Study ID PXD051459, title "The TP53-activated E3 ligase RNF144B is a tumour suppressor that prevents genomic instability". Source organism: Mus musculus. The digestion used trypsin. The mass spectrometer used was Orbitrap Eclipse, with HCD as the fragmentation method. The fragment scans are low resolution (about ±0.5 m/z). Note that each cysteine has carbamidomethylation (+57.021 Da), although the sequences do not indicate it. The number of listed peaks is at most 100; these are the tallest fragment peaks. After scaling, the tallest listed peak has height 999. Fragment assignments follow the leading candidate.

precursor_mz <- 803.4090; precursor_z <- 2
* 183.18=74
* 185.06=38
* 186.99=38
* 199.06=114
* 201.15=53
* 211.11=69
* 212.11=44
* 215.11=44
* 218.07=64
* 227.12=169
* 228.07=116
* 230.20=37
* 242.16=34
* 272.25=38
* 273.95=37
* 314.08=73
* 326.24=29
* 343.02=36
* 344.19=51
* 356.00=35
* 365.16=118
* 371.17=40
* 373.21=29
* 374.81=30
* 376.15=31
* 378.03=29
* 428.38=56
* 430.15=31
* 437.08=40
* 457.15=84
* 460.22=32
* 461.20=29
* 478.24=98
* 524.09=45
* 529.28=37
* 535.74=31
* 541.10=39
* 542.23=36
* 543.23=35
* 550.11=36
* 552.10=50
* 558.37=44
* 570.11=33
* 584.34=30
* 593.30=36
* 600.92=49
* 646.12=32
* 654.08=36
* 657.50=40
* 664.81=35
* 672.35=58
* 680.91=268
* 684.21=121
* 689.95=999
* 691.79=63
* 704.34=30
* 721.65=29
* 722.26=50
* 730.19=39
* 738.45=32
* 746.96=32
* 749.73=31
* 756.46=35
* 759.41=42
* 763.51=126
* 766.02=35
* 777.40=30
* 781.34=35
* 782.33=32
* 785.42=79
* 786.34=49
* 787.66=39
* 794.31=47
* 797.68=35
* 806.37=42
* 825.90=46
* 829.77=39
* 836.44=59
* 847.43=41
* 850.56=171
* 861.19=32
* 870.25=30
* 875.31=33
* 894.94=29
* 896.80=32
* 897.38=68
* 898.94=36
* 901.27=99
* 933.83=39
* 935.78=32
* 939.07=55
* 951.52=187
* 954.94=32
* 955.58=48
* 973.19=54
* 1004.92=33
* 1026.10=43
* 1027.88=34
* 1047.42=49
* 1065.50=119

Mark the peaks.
[(218.07, "y2"), (365.16, "y3"), (478.24, "y4"), (593.30, "y5"), (763.51, "y7"), (850.56, "y8"), (951.52, "y9"), (1065.50, "y10"), (689.95, "y13(2+)"), (228.07, "b2"), (460.22, "y4-H2O"), (680.91, "y13-H2O(2+)"), (211.11, "b2-NH3"), (437.08, "b4-NH3")]

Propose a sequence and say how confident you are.
  LNPESNTSGLDIFAK (prob. 0.99)

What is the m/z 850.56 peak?
The ion observed at m/z 850.56 is y8. It represents the last 8 residues (SGLDIFAK), charge 1+.

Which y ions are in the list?
y2, y3, y4, y5, y7, y8, y9, y10 and y13.